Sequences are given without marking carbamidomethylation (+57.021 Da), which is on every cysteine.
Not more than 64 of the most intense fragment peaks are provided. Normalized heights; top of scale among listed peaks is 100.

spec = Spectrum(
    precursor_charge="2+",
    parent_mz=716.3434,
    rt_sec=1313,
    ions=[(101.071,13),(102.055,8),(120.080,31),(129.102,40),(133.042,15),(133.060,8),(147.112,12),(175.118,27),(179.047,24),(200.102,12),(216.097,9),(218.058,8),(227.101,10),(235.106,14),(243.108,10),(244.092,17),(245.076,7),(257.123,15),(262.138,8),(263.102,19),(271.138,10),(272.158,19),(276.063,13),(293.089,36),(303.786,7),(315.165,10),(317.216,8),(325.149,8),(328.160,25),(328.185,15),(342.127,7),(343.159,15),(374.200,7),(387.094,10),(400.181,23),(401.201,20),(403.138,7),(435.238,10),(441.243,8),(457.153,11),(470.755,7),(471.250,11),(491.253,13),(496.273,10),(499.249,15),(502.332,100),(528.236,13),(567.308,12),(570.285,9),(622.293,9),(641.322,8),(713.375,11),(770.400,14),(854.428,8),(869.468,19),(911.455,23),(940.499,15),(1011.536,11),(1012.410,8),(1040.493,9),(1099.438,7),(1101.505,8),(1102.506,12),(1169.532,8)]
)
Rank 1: SSAKPEIGVAAQNC (confident)
Modified residues: only the fixed ones
Theoretical neutral mass: 1430.6824 Da
Error: -7.1 ppm
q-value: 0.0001
From protein: Triosephosphate isomerase (LOC116304410, A0A6P8IS64)
Protein positions: 52-65
Measured neutral mass: 1430.672 Da
Termini: one end was not made by the enzyme
Residues whose order the peaks leave open: S1-K4, E6-I7
Peak assignments: imm. Q at 101.07, imm. E at 102.06, imm. C(cam) at 133.04, y1 at 179.05, y2-NH3 at 276.06, y2 at 293.09, b4 at 374.20, y3-H2O at 403.14, b9(2+) at 435.24, b10(2+) at 470.76, b5 at 471.25, b7 at 713.38, b8 at 770.40, b9 at 869.47, b10 at 940.50, b11 at 1011.54

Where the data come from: Material from Actinia fragacea was analysed. Sample details: extract: SDT buffer protein extract, trypsin digest. The sample was digested using trypsin. The instrument in this experiment was Q Exactive HF; ions were fragmented by HCD.